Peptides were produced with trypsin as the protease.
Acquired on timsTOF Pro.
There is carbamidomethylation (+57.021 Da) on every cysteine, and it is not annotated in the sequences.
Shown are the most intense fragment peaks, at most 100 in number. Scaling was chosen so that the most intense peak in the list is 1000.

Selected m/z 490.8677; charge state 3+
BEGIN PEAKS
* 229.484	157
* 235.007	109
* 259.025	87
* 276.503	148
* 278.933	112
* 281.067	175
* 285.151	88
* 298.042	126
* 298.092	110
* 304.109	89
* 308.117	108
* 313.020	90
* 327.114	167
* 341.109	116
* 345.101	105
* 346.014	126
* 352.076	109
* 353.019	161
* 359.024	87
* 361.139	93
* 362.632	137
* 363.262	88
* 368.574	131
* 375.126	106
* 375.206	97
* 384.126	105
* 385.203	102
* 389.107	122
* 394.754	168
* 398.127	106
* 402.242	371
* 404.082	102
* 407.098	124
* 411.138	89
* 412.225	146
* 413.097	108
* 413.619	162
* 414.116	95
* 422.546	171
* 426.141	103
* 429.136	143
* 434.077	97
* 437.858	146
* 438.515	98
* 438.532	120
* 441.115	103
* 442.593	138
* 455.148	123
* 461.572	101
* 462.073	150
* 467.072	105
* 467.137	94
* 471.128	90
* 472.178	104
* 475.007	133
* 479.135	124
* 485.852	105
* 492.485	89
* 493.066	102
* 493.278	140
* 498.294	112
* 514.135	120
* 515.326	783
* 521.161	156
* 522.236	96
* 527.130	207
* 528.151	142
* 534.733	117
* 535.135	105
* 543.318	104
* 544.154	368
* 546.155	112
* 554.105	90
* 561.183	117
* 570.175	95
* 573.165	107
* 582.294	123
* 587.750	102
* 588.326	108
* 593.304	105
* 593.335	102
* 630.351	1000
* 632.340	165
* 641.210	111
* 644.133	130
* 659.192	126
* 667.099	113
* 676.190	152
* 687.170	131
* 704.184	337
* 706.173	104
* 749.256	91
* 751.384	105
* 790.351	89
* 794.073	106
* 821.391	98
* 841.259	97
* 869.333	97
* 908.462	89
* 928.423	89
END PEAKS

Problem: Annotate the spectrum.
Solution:
402.24  y3
515.33  y4
630.35  y5
298.09  b2
429.14  b3
544.15  b4
704.18  b5
841.26  b6
498.29  y4-NH3
375.21  y6-H2O++
676.19  a5
407.10  MDC internal

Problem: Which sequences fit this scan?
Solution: CHMDCHDLLNR (very strong, 99%)

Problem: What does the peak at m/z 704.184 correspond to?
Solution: The peak at m/z 704.184 belongs to b5, i.e. the first 5 residues (CHMDC), charge 1+.

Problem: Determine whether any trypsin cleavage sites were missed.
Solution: None.